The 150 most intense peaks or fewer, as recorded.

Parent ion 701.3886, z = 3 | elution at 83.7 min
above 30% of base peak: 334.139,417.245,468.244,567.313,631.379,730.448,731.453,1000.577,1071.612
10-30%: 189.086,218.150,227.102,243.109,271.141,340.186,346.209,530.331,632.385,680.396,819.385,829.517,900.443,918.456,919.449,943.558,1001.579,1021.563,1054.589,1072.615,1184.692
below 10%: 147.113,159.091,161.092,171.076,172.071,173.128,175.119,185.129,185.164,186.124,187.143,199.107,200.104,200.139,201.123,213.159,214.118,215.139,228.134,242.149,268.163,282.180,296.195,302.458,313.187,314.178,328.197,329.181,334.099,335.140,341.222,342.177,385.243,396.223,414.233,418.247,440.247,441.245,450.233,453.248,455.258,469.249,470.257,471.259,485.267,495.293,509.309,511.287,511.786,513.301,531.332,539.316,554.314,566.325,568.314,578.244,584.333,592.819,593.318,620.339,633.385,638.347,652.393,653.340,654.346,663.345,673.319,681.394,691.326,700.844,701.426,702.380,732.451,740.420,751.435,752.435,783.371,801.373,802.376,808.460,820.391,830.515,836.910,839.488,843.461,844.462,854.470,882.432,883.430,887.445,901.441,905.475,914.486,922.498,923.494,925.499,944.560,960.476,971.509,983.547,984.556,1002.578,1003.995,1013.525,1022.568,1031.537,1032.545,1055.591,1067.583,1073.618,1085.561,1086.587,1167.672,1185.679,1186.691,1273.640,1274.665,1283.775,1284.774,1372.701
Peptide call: STYPELQVIAGNVVTIAQAK 0.99
Modified residues: none; Molecular formula: C94H156N24O30; Calculated mass: 2101.1419 Da; Precursor mass error: +1.0 ppm; Intensity explained: 80%; Bond coverage: 16 of 19; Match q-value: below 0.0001; From protein: Inosine-5'-monophosphate dehydrogenase (A0A7M7T9R4); Location: 298-317; Observed mass: 2101.144 Da
Interpreted peaks: y(1) = 147.11, a(2) = 161.09, b(2)-H2O = 171.08, int(GN) = 172.07, int(IA) = 185.13, int(VI-CO) = 185.16, int(NV-CO) = 186.12, int(TI-CO) = 187.14, b(2) = 189.09, int(PE-CO) = 199.11, int(AQ) = 200.10, y(2)-H2O = 200.14, y(2)-NH3 = 201.12, int(VI) = 213.16, int(NV) = 214.12, int(TI) = 215.14, y(2) = 218.15, int(PE) = 227.10, int(QV) = 228.13, int(LQ) = 242.15, int(AGN) = 243.11, int(GNV) = 271.14, int(NVV) = 313.19, y(3)-H2O = 328.20, y(3)-NH3 = 329.18, b(3)-H2O = 334.14, b(3)-H2O M+1 = 335.14, int(PEL) = 340.19, int(AGNV) = 342.18, y(3) = 346.21, int(VTIA) = 385.24, int(NVVT) = 414.23, y(4) = 417.25, y(4) M+1 = 418.25, int(PELQ) = 468.24, int(PELQ) M+1 = 469.25, int(ELQV) = 470.26, y(5)-NH3 = 513.30, y(5) = 530.33, y(5) M+1 = 531.33, int(PELQV) = 567.31, int(PELQV) M+1 = 568.31, b(5) = 578.24, y(12)-NH3++ = 584.33, y(6) = 631.38, y(6) M+1 = 632.39, y(6) M+2 = 633.39, b(6)-H2O = 673.32, int(PELQVI) = 680.40, int(PELQVI) M+1 = 681.39, b(6) = 691.33, y(7) = 730.45, y(7) M+1 = 731.45, y(7) M+2 = 732.45, b(7)-H2O = 801.37, b(7)-H2O M+1 = 802.38, b(7) = 819.39, b(7) M+1 = 820.39, y(8) = 829.52, y(8) M+1 = 830.52, b(8)-H2O = 900.44, b(8)-H2O M+1 = 901.44, b(8) = 918.46, y(9) = 943.56, y(9) M+1 = 944.56, y(10)-NH3 = 983.55, y(10)-NH3 M+1 = 984.56, y(10) = 1000.58, y(10) M+1 = 1001.58, y(10) M+2 = 1002.58, b(9)-H2O = 1013.53, b(9) = 1031.54, b(9) M+1 = 1032.55, y(11)-NH3 = 1054.59, y(11)-NH3 M+1 = 1055.59, y(11) = 1071.61, y(11) M+1 = 1072.62, y(11) M+2 = 1073.62, b(10)-NH3 = 1085.56, y(12)-NH3 = 1167.67, y(12) = 1184.69, b(12) = 1273.64, y(13) = 1283.78, b(13) = 1372.70

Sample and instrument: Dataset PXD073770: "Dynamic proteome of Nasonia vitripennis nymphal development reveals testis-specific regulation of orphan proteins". The material is from Nasonia vitripennis. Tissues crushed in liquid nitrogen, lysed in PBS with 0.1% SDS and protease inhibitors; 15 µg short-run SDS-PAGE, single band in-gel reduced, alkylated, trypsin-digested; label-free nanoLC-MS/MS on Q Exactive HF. The proteins had been digested by trypsin. Run on Q Exactive HF.